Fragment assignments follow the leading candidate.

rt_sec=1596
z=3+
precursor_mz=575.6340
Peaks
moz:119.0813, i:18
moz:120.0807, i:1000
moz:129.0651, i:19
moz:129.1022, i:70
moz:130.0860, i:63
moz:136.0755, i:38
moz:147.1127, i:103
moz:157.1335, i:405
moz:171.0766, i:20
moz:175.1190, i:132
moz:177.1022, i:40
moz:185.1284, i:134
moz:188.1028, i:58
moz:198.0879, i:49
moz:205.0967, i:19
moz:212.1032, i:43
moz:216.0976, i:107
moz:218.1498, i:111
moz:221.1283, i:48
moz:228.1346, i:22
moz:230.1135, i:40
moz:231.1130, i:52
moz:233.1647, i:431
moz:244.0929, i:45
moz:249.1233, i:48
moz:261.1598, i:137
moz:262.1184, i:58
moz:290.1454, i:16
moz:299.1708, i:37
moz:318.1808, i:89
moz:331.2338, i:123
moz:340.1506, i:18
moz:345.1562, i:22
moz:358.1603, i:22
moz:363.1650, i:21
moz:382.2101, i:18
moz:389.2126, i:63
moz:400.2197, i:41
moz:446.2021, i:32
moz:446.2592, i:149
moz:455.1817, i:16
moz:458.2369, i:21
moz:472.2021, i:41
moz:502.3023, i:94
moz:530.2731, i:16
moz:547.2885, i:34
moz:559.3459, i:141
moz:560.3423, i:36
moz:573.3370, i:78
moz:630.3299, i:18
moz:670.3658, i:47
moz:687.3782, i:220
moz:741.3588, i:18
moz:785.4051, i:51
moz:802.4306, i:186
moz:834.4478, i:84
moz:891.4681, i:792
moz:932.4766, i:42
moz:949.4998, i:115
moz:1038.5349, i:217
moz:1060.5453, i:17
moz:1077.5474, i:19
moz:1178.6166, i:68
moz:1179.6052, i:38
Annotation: y1 at 147.1127, y2 at 218.1498, y3 at 331.2338, y4 at 446.2592, y5 at 559.3459, y7 at 802.4306, y8 at 949.4998, y9 at 1077.5474, b2 at 185.1284, b3 at 299.1708, b4 at 400.2197, b5 at 547.2885, y1-H2O at 129.1022, y1-NH3 at 130.0860, y7-NH3 at 785.4051, y8-NH3 at 932.4766, y9-H2O 2+ at 530.2731, b4-H2O at 382.2101, b6-H2O at 630.3299, a2 at 157.1335, internal NT-CO at 188.1028, internal NT-H2O at 198.0879, internal TQ-H2O at 212.1032, internal NT at 216.0976, internal TF-CO at 221.1283, internal LN at 228.1346, internal TQ at 230.1135, internal TF-H2O at 231.1130, internal NE at 244.0929, internal TF at 249.1233, internal FN at 262.1184, internal ELD-H2O at 340.1506, internal NTF-H2O at 345.1562, internal ELD at 358.1603, internal NTF at 363.1650, internal NELD at 472.2021, immonium F at 120.0807
Top candidate: ALNTFTQFNELDLAK (0.99)
Mass error: +1.2 ppm; Bond coverage: 12 of 14; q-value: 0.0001; Observed mass: 1723.880 Da; Residues the ladder does not order: A1-L2, N9-E10
Probable co-eluting peptide: IFGFNALVDR, charge 2, m/z 576.31; its peaks: y1 at 175.1190, b2 at 261.1598, y2 at 290.1454, b3 at 318.1808, y3 at 389.2126, y5 at 573.3370, y6 at 687.3782, y7 at 834.4478, y8 at 891.4681, y9 at 1038.5349

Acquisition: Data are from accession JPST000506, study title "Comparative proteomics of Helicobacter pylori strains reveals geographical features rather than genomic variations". Conditions of this sample: organism: Helicobacter pylori. Enzyme: trypsin.